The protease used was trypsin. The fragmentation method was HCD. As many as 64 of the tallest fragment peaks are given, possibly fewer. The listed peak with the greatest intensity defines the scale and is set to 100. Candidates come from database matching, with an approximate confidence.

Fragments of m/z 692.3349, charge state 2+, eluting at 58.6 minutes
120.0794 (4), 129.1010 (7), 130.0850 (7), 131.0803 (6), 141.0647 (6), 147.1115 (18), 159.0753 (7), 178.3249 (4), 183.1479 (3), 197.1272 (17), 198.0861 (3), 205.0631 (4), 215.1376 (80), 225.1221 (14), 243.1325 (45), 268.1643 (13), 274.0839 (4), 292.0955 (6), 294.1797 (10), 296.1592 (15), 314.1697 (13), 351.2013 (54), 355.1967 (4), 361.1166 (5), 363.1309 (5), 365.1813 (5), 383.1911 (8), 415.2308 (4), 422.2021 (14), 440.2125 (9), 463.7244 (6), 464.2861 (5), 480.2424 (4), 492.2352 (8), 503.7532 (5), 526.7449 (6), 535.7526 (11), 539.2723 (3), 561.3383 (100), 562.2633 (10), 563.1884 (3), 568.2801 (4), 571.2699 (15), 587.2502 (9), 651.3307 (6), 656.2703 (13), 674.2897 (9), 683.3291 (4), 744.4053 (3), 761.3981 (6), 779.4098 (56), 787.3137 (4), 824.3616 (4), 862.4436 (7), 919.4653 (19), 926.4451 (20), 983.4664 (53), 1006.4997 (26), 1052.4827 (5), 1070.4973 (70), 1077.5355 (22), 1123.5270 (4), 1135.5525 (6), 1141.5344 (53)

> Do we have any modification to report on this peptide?
Yes, the peptide bears oxidation on M6.

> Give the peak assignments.
147.1115 y1
294.1797 y2
351.2013 y3
464.2861 y4
561.3383 y5
779.4098 y7
926.4451 y8
463.7244 y8 2+
983.4664 y9
492.2352 y9 2+
1070.4973 y10
535.7526 y10 2+
1141.5344 y11
571.2699 y11 2+
243.1325 b2
314.1697 b3
129.1010 y1-H2O
130.0850 y1-NH3
761.3981 y7-H2O
862.4436 y8-CH4SO
919.4653 y9-CH4SO
1006.4997 y10-CH4SO
1052.4827 y10-H2O
503.7532 y10-CH4SO 2+
526.7449 y10-H2O 2+
1077.5355 y11-CH4SO
1123.5270 y11-H2O
539.2723 y11-CH4SO 2+
562.2633 y11-H2O 2+
225.1221 b2-H2O
296.1592 b3-H2O
383.1911 b4-H2O
440.2125 b5-H2O
587.2502 b6-H2O
215.1376 a2
683.3291 precursor-H2O 2+
131.0803 int. AS-CO
141.0647 int. AS-H2O
159.0753 int. AS
205.0631 int. GM(ox)
268.1643 int. PIG
274.0839 int. SGM(ox)-H2O
292.0955 int. SGM(ox)
363.1309 int. ASGM(ox)
415.2308 int. PIGF
120.0794 immonium F

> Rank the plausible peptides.
- ELASGM(ox)SMPIGFK [near certain, 99%]

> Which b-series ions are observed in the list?
b2 and b3.

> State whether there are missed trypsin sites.
Missed cleavages: none.

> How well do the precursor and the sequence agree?
The calculated m/z comes out at 692.3360, for an error of -1.6 ppm.